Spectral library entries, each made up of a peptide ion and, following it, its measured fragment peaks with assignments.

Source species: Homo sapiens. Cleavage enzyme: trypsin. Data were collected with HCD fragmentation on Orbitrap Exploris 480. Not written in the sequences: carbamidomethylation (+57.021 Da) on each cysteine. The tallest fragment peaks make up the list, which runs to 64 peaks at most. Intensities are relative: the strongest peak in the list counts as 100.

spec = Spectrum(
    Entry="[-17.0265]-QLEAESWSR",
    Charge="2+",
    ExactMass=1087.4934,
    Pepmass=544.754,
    data=[(120.081, 100), (129.055, 10), (129.102, 18), (130.087, 6), (131.070, 11), (133.086, 94), (136.076, 17), (139.040, 6), (147.113, 13), (155.069, 17), (156.075, 6), (157.050, 9), (159.091, 9, "W immonium"), (165.103, 22), (173.081, 10), (175.097, 10), (175.120, 14, "y1"), (175.145, 7), (177.113, 24), (191.118, 23), (195.123, 7), (197.129, 22, "a2"), (201.091, 13), (217.109, 6), (219.117, 8), (225.124, 16, "b2"), (226.122, 10), (226.356, 61), (226.387, 12), (233.167, 7), (244.166, 45), (246.181, 7), (259.109, 8), (262.152, 14, "y2"), (276.135, 34), (285.132, 8), (300.156, 14), (324.147, 6, "y5-NH3²⁺"), (326.171, 21, "a3"), (354.167, 24, "b3"), (398.218, 9), (403.159, 7, "ESW internal"), (407.176, 16), (423.690, 8, "y7-H2O²⁺"), (425.209, 6, "b4"), (435.168, 8), (448.233, 9, "y3"), (518.243, 39, "y4-NH3"), (535.263, 43, "y4"), (569.330, 33), (608.309, 9), (609.311, 10), (646.296, 8, "y5-H2O"), (647.279, 8, "y5-NH3"), (664.304, 29, "y5"), (682.422, 6), (718.319, 10, "y6-NH3"), (721.405, 6), (722.401, 10), (735.342, 28, "y6"), (813.457, 21), (846.377, 10, "y7-H2O"), (862.478, 7), (869.465, 19)]
)
Estimated confidence: 99%

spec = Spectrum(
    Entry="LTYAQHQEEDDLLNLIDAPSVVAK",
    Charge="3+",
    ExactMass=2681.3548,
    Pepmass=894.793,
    data=[(187.144, 7, "a2"), (199.181, 6, "LL-CO internal"), (200.140, 17, "y2-H2O"), (215.139, 9, "b2"), (218.150, 10, "y2"), (226.361, 30), (227.176, 5, "LL internal"), (228.135, 26, "LN internal"), (284.162, 7, "PSV internal"), (293.113, 6), (317.219, 13, "y3"), (341.220, 14, "LLN internal"), (360.194, 6, "b3-H2O"), (383.229, 6, "PSVV internal"), (452.212, 7), (471.244, 12), (569.297, 6), (600.374, 34, "y6"), (609.249, 6), (617.306, 6), (656.776, 8, "b11-H2O²⁺"), (665.782, 64, "b11²⁺"), (671.410, 34, "y7"), (699.816, 11), (708.326, 17), (713.317, 9, "b12-H2O²⁺"), (714.350, 6), (722.324, 26, "b12²⁺"), (723.314, 5), (734.436, 11), (770.339, 5), (778.868, 8, "b13²⁺"), (779.347, 9), (786.437, 100, "y8"), (826.875, 6), (827.381, 7, "b14-NH3²⁺"), (835.886, 14, "b14²⁺"), (842.417, 6, "b7"), (844.431, 6), (892.432, 25, "b15²⁺"), (899.521, 88, "y9"), (935.414, 6), (941.482, 59), (971.464, 8, "b8"), (999.483, 5), (1003.449, 8), (1012.607, 23, "y10"), (1072.518, 8), (1073.505, 6), (1081.469, 7), (1100.498, 7, "b9"), (1109.626, 6, "y11-NH3"), (1116.421, 10), (1126.650, 39, "y11"), (1186.563, 12), (1215.526, 6, "b10"), (1217.539, 10), (1239.734, 6, "y12"), (1330.558, 49, "b11"), (1443.644, 43, "b12"), (1467.861, 8), (1556.725, 14, "b13"), (1670.770, 8, "b14"), (1671.747, 5)]
)
Estimated confidence: 99%

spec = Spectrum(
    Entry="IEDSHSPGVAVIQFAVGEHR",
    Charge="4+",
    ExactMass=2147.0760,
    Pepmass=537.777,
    data=[(168.066, 8), (170.045, 6), (175.119, 7, "y1"), (185.092, 20), (195.113, 7), (197.129, 5), (198.088, 19), (203.103, 84), (213.088, 18), (215.139, 14, "a2"), (226.353, 59), (226.385, 20), (228.135, 11, "GVA internal"), (231.098, 100), (242.150, 8), (243.132, 7, "b2"), (292.166, 6), (312.178, 11, "y2"), (326.174, 9), (327.130, 9), (344.184, 8), (391.199, 5), (423.212, 6, "y3-H2O"), (437.216, 6), (447.717, 5), (455.227, 8), (458.226, 7), (463.234, 5, "y8-H2O²⁺"), (463.730, 8, "y8-NH3²⁺"), (473.736, 6), (474.232, 5), (489.245, 6), (497.236, 9, "b10²⁺"), (498.242, 26, "y4"), (520.248, 7), (529.745, 8), (546.771, 8, "b11²⁺"), (597.311, 21, "y5"), (603.287, 12), (618.288, 11), (621.289, 8), (633.336, 6), (668.347, 23, "y6"), (713.424, 6), (715.309, 6), (716.376, 13), (732.334, 14), (733.320, 8), (751.338, 6), (815.415, 32, "y7"), (827.406, 7), (828.393, 13), (845.416, 21), (846.407, 20), (860.489, 6), (863.424, 7), (880.381, 8), (926.450, 6, "y8-NH3"), (943.472, 14, "y8"), (946.468, 13), (979.452, 7), (993.462, 14, "b10"), (1056.567, 6, "y9"), (1092.536, 11, "b11")]
)
Estimated confidence: 99%